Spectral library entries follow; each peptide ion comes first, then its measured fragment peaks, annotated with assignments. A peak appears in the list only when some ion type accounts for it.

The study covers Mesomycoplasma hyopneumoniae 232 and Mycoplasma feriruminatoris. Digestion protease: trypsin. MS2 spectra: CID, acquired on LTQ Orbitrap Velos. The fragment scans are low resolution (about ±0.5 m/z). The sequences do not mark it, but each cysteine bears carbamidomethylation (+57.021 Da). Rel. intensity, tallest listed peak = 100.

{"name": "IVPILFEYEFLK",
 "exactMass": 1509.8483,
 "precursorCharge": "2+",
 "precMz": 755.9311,
 "mz": [650.07,699.66,1088.60,1089.66,1104.66,1298.72,1299.77],
 "relInt": [100,3,5,4,1,7,6],
 "ann": ["y10^2","y11^2","y8","y8 M+1","b9","y10","y10 M+1"]}
Assignment confidence: very high, 99%

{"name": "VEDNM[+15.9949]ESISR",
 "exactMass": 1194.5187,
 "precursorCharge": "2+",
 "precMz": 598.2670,
 "mz": [201.07,229.06,262.10,344.10,369.70,375.24,426.66,441.21,458.21,462.25,463.23,484.29,539.81,548.59,573.32,717.22,738.37,739.46,804.36,852.38,853.43,934.48,949.38,950.38,951.45,967.43,968.41,1096.51],
 "relInt": [12,18,23,7,5,16,4,3,4,45,8,14,20,25,13,5,18,5,3,22,9,6,7,9,3,100,41,7],
 "ann": ["a2","b2","y2","b3","y6^2","y3","y7^2","b4-NH3","b4","y4","y4 M+1","y8^2","y9-H2O^2","y9^2","y5-H2O","b6-NH3","y6","y6 M+1","b7-NH3","y7","y7 M+1","b8","y8-H2O","y8-NH3","y8-NH3 M+1","y8","y8 M+1","y9"]}
Assignment confidence: very high, 99%